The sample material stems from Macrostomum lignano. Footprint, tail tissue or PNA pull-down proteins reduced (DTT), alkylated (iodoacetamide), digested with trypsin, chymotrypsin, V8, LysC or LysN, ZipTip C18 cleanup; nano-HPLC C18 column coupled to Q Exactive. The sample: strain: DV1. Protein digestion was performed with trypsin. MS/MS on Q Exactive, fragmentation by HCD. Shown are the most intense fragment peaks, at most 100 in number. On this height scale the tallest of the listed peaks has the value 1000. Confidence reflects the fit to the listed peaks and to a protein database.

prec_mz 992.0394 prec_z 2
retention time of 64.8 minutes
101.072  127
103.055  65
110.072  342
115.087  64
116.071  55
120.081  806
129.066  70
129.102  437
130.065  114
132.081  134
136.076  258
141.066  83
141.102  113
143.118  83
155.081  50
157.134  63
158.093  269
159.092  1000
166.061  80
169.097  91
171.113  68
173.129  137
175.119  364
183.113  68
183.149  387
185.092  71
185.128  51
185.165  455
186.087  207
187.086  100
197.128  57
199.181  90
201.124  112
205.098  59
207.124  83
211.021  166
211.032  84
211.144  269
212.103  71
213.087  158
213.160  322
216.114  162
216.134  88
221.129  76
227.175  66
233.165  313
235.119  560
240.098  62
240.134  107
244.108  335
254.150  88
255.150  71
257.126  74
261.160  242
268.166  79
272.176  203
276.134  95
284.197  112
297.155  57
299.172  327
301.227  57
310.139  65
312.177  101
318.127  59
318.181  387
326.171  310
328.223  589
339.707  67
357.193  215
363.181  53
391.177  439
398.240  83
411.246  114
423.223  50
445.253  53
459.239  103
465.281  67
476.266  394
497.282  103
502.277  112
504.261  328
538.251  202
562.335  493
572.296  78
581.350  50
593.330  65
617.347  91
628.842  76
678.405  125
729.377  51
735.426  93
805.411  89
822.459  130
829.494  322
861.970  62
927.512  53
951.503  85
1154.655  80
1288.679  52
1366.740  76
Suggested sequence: IFGWLPDPIDPAVPHPIV
ID confidence: firm
Other possibilities: n/a
Molecular formula: C98H143N21O23 | Monoisotopic mass: 1982.0666 Da | Backbone bonds with an ion: 9 of 17 | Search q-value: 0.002 | Order not shown by the fragments: I1-F2, P6-D7, P8-D10, P11-V13, P16-V18
Peak labels: 110.072: imm(H), 120.081: imm(F), 159.092: imm(W), 213.160: y2-H2O, 233.165: a2, 261.160: b2, 268.166: internal PAV, 310.139: internal PDP, 318.181: b3, 326.171: internal LPD, 328.223: y3, 357.193: internal GWL, 391.177: internal FGW, 423.223: internal LPDP, 445.253: internal PHPI, 465.281: y4, 476.266: a4, 502.277: internal PAVPH, 504.261: b4, 538.251: internal PDPID, 562.335: y5, 593.330: internal PIDPAV, 617.347: b5, 829.494: y8, 861.970: y16^2+, 1154.655: y11, 1366.740: y13